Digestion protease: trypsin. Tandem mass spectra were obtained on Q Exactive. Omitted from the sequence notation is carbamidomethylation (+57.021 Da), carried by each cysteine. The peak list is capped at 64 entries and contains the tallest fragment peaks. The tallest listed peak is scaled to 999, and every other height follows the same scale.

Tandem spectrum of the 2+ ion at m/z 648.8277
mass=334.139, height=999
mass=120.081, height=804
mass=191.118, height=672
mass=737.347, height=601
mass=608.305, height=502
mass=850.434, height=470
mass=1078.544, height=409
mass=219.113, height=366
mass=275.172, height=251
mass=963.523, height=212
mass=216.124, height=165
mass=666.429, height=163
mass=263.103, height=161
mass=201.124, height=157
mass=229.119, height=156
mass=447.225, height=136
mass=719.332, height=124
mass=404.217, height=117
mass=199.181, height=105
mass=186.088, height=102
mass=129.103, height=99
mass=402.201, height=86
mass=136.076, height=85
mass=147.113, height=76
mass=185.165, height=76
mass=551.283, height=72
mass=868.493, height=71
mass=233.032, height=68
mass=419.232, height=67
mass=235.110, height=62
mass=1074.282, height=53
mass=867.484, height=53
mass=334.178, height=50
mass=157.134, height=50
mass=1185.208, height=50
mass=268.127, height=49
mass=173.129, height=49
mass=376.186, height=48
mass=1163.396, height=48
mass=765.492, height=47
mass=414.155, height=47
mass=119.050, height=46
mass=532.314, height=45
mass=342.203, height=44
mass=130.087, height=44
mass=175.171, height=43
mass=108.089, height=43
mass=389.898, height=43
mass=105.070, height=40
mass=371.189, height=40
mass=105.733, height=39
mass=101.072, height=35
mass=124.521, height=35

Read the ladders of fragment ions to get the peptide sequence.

From precursor m/z 648.8277 and charge 2+, the neutral mass comes to 1295.641 Da.

In the y series, reading runs from the C-terminus and begins at water plus a proton (19.018):
y1 147.113: +128.095 = K
y 275.172: +128.059 = a gap that may be Q, or A + G (this step gives no order)
y 404.217: +129.045 = E
y 551.283: +147.066 = F
y 608.305: +57.022 = G
y 737.347: +129.042 = E
y 850.434: +113.087 = L/I
y 963.523: +113.089 = L/I
y 1078.544: +115.021 = D
From the last y ion up to MH+: 218.10 = a gap that may be A + F (this step gives no order)

Stepping through the b ions from the N-terminus, beginning from a proton (1.007):
b2 219.113: +218.106 = a gap that may be A + F (this step gives no order)
b3 334.139: +115.026 = D
b4 447.225: +113.086 = L/I

These singly charged ions give only part of the sequence: [gap 218.106]DLLEGFE[gap 128.059]K. L = Leu or Ile.

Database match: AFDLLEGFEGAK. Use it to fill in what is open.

218.106: AF, 218.106 by calculation
128.059: GA, 128.059 by calculation
Total: 1295.640 Da calculated, 1295.641 Da from the precursor.

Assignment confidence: 0.99
Peak assignments: 120.081: imm. F | 129.103: y(1)-H2O | 130.087: y(1)-NH3 | 147.113: y(1) | 191.118: a(2) | 201.124: y(2)-NH3 | 219.113: b(2) | 229.119: internal-DL | 235.110: internal-FD-CO | 263.103: internal-FD | 275.172: y(3) | 334.139: b(3) | 342.203: internal-DLL | 376.186: internal-FDL | 404.217: y(4) | 419.232: a(4) | 447.225: b(4) | 551.283: y(5) | 608.305: y(6) | 719.332: y(7)-H2O | 737.347: y(7) | 850.434: y(8) | 963.523: y(9) | 1078.544: y(10)